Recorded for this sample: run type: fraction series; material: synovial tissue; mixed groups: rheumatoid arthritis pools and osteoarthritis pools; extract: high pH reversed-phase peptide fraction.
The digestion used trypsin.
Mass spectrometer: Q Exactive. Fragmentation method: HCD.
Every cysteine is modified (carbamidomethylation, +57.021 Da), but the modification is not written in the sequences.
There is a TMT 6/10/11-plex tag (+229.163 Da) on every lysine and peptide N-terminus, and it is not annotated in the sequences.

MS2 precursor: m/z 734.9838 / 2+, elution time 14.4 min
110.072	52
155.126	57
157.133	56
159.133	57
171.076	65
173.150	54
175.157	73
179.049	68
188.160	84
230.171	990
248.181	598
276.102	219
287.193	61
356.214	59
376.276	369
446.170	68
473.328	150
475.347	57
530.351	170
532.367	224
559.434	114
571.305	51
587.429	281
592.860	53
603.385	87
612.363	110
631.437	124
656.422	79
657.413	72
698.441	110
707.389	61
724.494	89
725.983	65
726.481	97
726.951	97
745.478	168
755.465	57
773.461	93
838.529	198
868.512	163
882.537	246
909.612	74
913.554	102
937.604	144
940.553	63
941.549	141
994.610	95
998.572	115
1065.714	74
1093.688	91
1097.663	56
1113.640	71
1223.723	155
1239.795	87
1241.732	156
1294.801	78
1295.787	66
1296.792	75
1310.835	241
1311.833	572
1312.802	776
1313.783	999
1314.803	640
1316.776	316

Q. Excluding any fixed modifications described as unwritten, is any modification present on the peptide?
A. No modification to report.

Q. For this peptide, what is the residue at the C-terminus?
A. K, that is, lysine.

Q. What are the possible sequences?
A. KHNVGVK
Match probability: 0.99
Not ruled out: none

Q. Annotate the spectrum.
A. 110.072 immonium H; 230.171 cleaved tag; 376.276 y1; 475.347 y2; 532.367 y3; 559.434 a1; 587.429 b1; 631.437 y4; 724.494 b2; 725.983 precursor-H2O²⁺; 726.481 precursor-H2O²⁺ isotope; 745.478 y5; 838.529 b3; 882.537 y6; 937.604 b4; 994.610 b5; 1093.688 b6

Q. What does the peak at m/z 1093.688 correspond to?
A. m/z 1093.688: b6, the first 6 residues (KHNVGV), charge 1+.

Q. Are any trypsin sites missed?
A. The enzyme failed to cut after K1, giving a count of 1.